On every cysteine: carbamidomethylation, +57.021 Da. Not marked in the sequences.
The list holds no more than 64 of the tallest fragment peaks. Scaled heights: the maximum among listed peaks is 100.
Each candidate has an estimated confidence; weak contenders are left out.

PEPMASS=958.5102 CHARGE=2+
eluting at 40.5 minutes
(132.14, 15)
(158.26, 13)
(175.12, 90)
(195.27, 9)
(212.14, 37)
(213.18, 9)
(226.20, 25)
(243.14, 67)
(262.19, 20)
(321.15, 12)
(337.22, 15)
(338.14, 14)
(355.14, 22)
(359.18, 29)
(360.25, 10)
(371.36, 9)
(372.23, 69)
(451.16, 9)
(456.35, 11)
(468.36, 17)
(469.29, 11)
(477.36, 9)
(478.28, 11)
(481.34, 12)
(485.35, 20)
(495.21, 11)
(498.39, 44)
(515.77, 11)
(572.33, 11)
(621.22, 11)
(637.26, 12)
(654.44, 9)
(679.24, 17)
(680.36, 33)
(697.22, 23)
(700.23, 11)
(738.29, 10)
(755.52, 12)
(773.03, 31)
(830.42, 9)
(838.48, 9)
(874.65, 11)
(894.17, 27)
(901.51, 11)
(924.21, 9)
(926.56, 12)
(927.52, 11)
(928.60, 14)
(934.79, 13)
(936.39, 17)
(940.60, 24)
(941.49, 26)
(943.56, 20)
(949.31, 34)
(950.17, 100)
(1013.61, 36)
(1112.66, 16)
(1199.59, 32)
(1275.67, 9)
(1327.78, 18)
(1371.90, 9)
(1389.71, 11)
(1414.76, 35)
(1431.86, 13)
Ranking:
- NQELSQSVSSTTRPLLR (confidence 99%)
Molecular formula: C79H138N26O29; Theoretical neutral mass: 1915.0123 Da; Share of listed intensity explained: 48%; Backbone bonds with an ion: 12 of 16; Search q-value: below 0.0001; Organism: Homo sapiens; Precursor neutral mass: 1915.006 Da; Stretches of unproven order: S7-V8, S10-T11, P14-L16
Peaks accounted for: 175.12 -> y1, 372.23 -> b3, 243.14 -> b2, 498.39 -> y4, 1013.61 -> y9-NH3, 1414.76 -> y13-NH3, 949.31 -> prec-H2O 2+, 773.03 -> y14 2+, 226.20 -> b2-NH3, 355.14 -> b3-NH3, 485.35 -> b4, 943.56 -> y8, 1327.78 -> y12-NH3, 468.36 -> b4-NH3, 1112.66 -> y10-NH3, 1431.86 -> y13, 755.52 -> y6, 481.34 -> y4-NH3, 926.56 -> y8-NH3, 515.77 -> y9 2+, 572.33 -> b5, 901.51 -> y16 2+, 700.23 -> b6, 654.44 -> y5

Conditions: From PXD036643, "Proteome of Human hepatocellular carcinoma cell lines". Sampled organism(s): Homo sapiens. Experimental condition: run type: fraction series; strain: HCCLM3; material: cultured cells; health: hepatocellular carcinoma; medium: DMEM with 10% fetal bovine serum; extract: whole-cell lysate tryptic peptides, high-pH reversed-phase fractionated; fraction: 5. Enzyme: trypsin. How were the spectra acquired? On Q Exactive HF, using HCD. Fragments were measured at unit resolution, so match them within 0.5 m/z.